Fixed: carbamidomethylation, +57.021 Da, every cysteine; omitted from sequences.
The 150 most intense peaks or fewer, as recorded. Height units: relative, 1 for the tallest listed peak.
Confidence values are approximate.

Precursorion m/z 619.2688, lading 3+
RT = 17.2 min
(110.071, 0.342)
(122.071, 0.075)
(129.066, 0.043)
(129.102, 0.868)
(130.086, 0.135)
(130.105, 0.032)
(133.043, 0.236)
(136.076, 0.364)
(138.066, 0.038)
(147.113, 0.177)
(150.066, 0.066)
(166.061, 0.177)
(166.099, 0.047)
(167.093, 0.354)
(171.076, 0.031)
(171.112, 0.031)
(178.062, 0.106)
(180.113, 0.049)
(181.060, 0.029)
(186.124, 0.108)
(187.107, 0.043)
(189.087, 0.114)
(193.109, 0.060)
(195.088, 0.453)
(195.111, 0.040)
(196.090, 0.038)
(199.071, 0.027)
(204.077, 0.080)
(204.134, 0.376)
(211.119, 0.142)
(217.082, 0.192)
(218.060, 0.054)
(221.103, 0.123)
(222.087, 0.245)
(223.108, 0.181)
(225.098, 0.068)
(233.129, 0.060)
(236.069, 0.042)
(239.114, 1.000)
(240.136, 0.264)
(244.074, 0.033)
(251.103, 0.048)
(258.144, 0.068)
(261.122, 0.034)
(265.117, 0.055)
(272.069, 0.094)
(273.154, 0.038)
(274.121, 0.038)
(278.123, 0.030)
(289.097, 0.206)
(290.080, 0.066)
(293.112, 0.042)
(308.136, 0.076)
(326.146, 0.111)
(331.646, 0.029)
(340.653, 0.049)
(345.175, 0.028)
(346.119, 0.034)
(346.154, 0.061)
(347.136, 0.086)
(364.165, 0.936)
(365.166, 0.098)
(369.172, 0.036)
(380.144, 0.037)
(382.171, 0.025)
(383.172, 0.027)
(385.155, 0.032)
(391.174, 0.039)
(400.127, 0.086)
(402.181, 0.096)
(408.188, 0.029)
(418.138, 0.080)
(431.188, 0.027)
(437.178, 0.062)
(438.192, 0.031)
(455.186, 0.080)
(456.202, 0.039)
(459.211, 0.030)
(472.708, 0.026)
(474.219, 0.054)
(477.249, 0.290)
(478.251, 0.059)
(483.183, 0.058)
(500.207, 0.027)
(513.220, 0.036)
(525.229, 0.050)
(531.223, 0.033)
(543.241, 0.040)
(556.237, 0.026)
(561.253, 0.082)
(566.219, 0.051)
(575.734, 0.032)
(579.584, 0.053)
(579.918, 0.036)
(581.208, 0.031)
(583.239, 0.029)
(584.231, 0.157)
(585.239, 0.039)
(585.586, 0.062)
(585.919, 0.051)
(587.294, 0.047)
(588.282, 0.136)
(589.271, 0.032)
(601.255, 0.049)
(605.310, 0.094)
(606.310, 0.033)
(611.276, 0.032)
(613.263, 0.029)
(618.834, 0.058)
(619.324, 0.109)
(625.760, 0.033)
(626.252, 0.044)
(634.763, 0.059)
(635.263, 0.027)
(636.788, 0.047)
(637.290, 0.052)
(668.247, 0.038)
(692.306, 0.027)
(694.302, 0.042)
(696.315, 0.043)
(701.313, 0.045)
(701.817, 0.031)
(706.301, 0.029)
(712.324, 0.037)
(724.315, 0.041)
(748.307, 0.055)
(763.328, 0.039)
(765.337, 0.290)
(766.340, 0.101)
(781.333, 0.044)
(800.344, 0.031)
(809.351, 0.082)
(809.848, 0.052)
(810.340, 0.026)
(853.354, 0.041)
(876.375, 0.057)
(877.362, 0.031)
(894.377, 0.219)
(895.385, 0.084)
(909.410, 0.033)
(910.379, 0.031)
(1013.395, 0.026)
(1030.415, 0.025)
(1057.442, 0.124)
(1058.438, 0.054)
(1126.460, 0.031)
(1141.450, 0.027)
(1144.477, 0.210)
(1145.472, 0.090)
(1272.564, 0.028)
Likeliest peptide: THSEEKSYECQICGK
Probability correct: 99%
Bonds covered: 14 of 14; Neutral mass: 1854.785 Da
Explained peaks:
H immonium 110.071
y(1)-H2O 129.102
y(1)-NH3 130.086
y(1)-H2O isotope 130.105
C(cam) immonium 133.043
Y immonium 136.076
y(1) 147.113
y(2)-H2O 186.124
y(2)-NH3 187.107
internal SE-CO 189.087
internal SE-H2O 199.071
y(2) 204.134
a(2) 211.119
internal SE 217.082
internal CG 218.060
b(2)-H2O 221.103
internal SY-CO 223.108
internal HS 225.098
b(2) 239.114
internal EK-H2O 240.136
internal SY 251.103
internal EK 258.144
internal YE-CO 265.117
internal EC-H2O 272.069
internal IC 274.121
internal CQ 289.097
internal EC 290.080
internal YE 293.112
b(3)-H2O 308.136
b(3) 326.146
internal EKS 345.175
y(3)-H2O 346.154
y(3)-NH3 347.136
y(3) 364.165
y(3) isotope 365.166
internal SYE 380.144
y(6)(2+) 383.172
b(7)-H2O(2+) 391.174
internal ECQ-H2O 400.127
internal CQI 402.181
internal ECQ 418.138
b(4)-H2O 437.178
b(4) 455.186
b(8)-H2O(2+) 472.708
internal SEEK 474.219
y(4) 477.249
y(4) isotope 478.251
internal HSEE 483.183
internal ECQI 531.223
a(5) 556.237
b(5)-H2O 566.219
b(5) 584.231
b(5) isotope 585.239
y(14)(3+) 585.586
y(14)(3+) isotope 585.919
y(5)-NH3 588.282
y(5) 605.310
y(5) isotope 606.310
p-H2O(3+) 613.263
b(10)(2+) 626.252
y(10)(2+) 636.788
y(10)(2+) isotope 637.290
y(11)-H2O(2+) 692.306
y(11)(2+) 701.313
y(11)(2+) isotope 701.817
b(6) 712.324
y(6)-NH3 748.307
y(6) 765.337
y(6) isotope 766.340
y(13)-H2O(2+) 800.344
y(13)(2+) 809.351
y(13)(2+) isotope 809.848
y(7)-H2O 876.375
y(7)-NH3 877.362
y(7) 894.377
y(7) isotope 895.385
y(8) 1057.442
y(8) isotope 1058.438
y(9)-H2O 1126.460
y(9) 1144.477
y(9) isotope 1145.472
y(10) 1272.564

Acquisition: Experimental condition: run type: standard. Fragmentation = HCD. These are synthetic peptides, not a digest.